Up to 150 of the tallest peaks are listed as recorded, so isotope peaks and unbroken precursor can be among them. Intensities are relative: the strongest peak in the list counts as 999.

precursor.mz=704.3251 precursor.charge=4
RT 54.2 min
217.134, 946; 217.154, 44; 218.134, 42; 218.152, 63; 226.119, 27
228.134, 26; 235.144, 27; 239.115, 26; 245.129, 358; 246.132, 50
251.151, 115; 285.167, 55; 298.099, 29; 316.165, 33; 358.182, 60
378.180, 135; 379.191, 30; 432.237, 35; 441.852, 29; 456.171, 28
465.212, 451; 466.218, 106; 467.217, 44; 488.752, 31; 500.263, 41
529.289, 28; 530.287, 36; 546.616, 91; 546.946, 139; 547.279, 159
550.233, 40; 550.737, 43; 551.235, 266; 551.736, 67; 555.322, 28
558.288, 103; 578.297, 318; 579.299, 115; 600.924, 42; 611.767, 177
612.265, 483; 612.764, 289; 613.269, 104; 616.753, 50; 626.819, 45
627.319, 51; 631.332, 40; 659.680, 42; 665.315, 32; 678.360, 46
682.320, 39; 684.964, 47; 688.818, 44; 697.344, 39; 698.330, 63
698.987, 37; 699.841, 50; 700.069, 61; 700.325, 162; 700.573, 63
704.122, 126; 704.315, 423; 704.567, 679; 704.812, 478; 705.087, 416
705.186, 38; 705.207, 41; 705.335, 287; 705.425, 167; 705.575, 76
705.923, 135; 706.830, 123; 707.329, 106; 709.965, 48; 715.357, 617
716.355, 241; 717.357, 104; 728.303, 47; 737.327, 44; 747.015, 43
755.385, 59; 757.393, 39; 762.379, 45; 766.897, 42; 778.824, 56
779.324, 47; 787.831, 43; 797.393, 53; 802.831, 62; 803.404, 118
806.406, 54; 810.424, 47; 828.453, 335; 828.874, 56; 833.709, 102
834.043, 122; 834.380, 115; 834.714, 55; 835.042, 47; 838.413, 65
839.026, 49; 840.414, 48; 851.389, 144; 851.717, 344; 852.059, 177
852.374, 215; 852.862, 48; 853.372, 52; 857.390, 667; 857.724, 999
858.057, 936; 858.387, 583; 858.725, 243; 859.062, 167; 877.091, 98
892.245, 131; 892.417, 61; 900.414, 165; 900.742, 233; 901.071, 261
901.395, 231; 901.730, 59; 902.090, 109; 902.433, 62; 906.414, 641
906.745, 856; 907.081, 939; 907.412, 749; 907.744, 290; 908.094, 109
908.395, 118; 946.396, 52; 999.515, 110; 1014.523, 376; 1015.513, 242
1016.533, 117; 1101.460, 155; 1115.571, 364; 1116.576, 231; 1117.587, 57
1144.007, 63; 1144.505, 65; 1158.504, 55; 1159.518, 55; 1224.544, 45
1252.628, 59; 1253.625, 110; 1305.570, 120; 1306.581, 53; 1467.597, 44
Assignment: PFAGRPMIEC(+57.02)NEC(+57.02)HTWIHLSC(+57.02)AK
Match confidence: 99%
Modifications: carbamidomethylation on C10, carbamidomethylation on C13 and carbamidomethylation on C21; Monoisotopic mass: 2813.2659 Da; Cleavages seen: 16 of 22; Protein: PHD finger protein 13 (PHF13, Q86YI8); Organism: Homo sapiens; Neutral mass: 2813.271 Da
Fragment annotation:
  217.134 a2
  218.152 y2
  239.115 int. HT
  245.129 b2
  246.132 b2 isotope
  251.151 int. IH
  285.167 int. AGR
  298.099 int. C(+57.02)H
  316.165 b3
  358.182 y6++
  378.180 y3
  379.191 b7++
  432.237 int. FAGR
  465.212 y4
  466.218 y4 isotope
  467.217 y4 2nd isotope
  500.263 b9++
  529.289 b5
  558.288 y9++
  578.297 y5
  579.299 y5 isotope
  600.924 b15+++
  626.819 y10++
  627.319 y10++ isotope
  697.344 y6-H2O
  698.330 y6-NH3
  700.069 precursor-NH3++++
  700.325 precursor-NH3++++ isotope
  700.573 precursor-NH3++++ 2nd isotope
  706.830 y11++
  707.329 y11++ isotope
  715.357 y6
  716.355 y6 isotope
  717.357 y6 2nd isotope
  757.393 b7
  810.424 y7-H2O
  828.453 y7
  833.709 y20+++
  834.043 y20+++ isotope
  834.380 y20+++ 2nd isotope
  834.714 y20+++ 3rd isotope
  857.390 y21+++
  857.724 y21+++ isotope
  858.057 y21+++ 2nd isotope
  858.387 y21+++ 3rd isotope
  906.414 y22+++
  906.745 y22+++ isotope
  907.081 y22+++ 2nd isotope
  907.412 y22+++ 3rd isotope
  908.395 y14++
  999.515 b9
  1014.523 y8
  1115.571 y9
  1116.576 y9 isotope
  1117.587 y9 2nd isotope
  1252.628 y10

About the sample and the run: Material from Homo sapiens was analysed. Sample conditions: strain: U2OS; treatment: hydroxyurea; time: 24 h; extract: His10-SUMO-2 conjugate purification (denaturing). The protein sample was treated with trypsin for digestion. Fragmented by HCD.